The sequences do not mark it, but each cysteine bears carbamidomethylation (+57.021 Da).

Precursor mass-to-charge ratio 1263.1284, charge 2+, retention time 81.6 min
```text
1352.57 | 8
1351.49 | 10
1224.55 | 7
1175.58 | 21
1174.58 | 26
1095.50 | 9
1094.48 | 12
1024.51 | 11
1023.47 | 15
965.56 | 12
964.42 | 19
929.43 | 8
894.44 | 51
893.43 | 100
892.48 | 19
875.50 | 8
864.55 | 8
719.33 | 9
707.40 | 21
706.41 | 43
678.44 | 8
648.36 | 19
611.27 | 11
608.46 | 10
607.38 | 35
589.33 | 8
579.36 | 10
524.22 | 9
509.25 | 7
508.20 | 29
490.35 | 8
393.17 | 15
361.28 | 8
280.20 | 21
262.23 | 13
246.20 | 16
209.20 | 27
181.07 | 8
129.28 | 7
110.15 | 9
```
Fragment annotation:
- y2, 246.20
- y3, 361.28
- y4, 524.22
- y5, 611.27
- y8, 893.43
- y9, 964.42
- y11, 1174.58
- b2, 209.20
- b3, 280.20
- b4, 393.17
- b5, 508.20
- b6, 607.38
- b7, 706.41
- b8, 892.48
- b9, 1023.47
- b10, 1094.48
- b12, 1351.49
- b3-H2O, 262.23
- b5-H2O, 490.35
- b6-H2O, 589.33
- a2, 181.07
- a7, 678.44
- a8, 864.55
- b5+i, 509.25
- b6+i, 608.46
- b7+i, 707.40
- y8+i, 894.44
- y9+i, 965.56
- b9+i, 1024.51
- b10+i, 1095.50
- y11+i, 1175.58
- b12+i, 1352.57
Shortlist:
1) HAAIDVVWMAEQPLAPGQSYDVK [very strong]
Mods: none; Calculated monoisotopic mass: 2524.2420 Da; Mass error: +0.1 ppm; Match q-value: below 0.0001; Observed mass: 2524.242 Da; Stretches of unproven order: H1-A2, E11-Q12, P13-L14, P16-Q18, V22-K23

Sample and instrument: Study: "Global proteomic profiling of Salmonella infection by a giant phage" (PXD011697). Organism(s): Salmonella phage SPN3US. Sample conditions: material: cells; medium: M9CA medium with glucose. The proteins underwent trypsin digestion. The instrument was Orbitrap Fusion Lumos. Fragment m/z values are accurate only to about 0.5.